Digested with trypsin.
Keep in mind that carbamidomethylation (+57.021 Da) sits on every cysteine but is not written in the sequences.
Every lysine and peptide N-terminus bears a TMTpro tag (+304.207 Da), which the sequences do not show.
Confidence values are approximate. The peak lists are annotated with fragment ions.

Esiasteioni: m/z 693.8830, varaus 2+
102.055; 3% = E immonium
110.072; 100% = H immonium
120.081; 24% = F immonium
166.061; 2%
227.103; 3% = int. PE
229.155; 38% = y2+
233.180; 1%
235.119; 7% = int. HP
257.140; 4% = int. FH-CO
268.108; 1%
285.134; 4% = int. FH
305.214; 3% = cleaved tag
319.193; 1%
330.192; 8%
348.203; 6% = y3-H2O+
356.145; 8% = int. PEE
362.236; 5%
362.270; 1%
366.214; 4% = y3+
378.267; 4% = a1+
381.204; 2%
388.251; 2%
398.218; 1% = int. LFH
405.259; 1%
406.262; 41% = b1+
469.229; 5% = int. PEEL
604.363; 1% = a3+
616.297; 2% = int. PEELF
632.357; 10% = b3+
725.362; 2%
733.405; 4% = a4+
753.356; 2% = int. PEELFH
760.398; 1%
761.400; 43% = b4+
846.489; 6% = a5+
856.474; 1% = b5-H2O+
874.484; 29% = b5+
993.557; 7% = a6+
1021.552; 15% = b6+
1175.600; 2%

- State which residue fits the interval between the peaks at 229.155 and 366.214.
  The difference is 137.059, which corresponds to histidine (H), residue mass 137.059.

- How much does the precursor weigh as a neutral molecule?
  The value is 1385.751 Da, the product of (m/z − 1.00728) and 2.

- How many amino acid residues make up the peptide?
  Number of residues: 9.

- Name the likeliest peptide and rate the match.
  TPEELFHPL
Reliability: very strong, 99%

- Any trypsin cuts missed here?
  Zero missed sites.